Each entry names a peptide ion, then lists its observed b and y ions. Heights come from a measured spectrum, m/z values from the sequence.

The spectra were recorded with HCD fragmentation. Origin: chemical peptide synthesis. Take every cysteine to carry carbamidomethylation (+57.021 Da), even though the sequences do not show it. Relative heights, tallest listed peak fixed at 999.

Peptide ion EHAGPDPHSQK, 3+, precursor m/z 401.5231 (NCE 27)
147.113	120 = y1
250.135	80 = y4++
267.109	230 = b2
275.171	20 = y2
298.661	999 = y5++
338.146	110 = b3
362.203	120 = y3
395.167	20 = b4
404.701	70 = y7++
433.212	90 = y8++
468.730	50 = y9++
499.262	210 = y4
596.315	90 = y5
607.247	190 = b6

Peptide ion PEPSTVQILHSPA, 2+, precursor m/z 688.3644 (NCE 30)
187.108	661 = y2
227.103	999 = b2
274.140	253 = y3
411.199	211 = y4
524.283	141 = y5
575.317	999 = y11++
595.314	113 = b11++
637.367	98 = y6
765.425	155 = y7
864.494	98 = y8
965.541	155 = y9
1052.573	98 = y10
1102.589	56 = b10
1149.626	703 = y11
1189.621	98 = b11

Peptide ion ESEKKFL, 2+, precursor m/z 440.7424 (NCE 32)
132.102	999 = y1
217.082	470 = b2
279.170	609 = y2
346.124	90 = b3
375.195	769 = b6++
376.221	619 = y6++
407.265	589 = y3
535.360	539 = y4
602.314	370 = b5
664.403	320 = y5
749.383	799 = b6
751.435	170 = y6

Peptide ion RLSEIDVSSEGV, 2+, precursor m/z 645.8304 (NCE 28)
118.086	180 = y1
175.108	559 = y2
270.192	20 = b2
304.150	130 = y3
357.224	20 = b3
357.693	60 = b6++
391.182	100 = y4
407.227	220 = b7++
450.743	120 = b8++
478.214	140 = y5
486.267	120 = b4
558.780	20 = b10++
577.283	20 = y6
587.291	40 = b11++
599.351	250 = b5
692.310	20 = y7
714.378	999 = b6
813.446	899 = b7
900.479	639 = b8
987.511	480 = b9
1116.553	729 = b10
1173.575	320 = b11

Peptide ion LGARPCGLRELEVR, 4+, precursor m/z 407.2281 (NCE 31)
175.119	40 = y1
274.187	130 = y2
403.230	10 = y3
485.933	90 = y12+++
504.940	999 = y13+++
516.314	10 = y4
555.795	10 = b10++
614.827	110 = y10++
645.357	20 = y5

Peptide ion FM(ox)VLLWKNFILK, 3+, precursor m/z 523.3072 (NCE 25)
147.113	150 = y1
260.197	80 = y2
295.111	200 = b2
373.281	10 = y3
381.747	40 = y6++
394.180	80 = b3
474.787	110 = y7++
507.264	70 = b4
520.349	30 = y4
531.329	160 = y8++
587.871	250 = y9++
598.320	50 = b9++
620.348	80 = b5
634.392	180 = y5
637.405	999 = y10++
654.862	30 = b10++
710.923	589 = y11++
762.487	100 = y6
806.427	40 = b6
948.567	70 = y7
1061.651	40 = y8
1195.633	30 = b9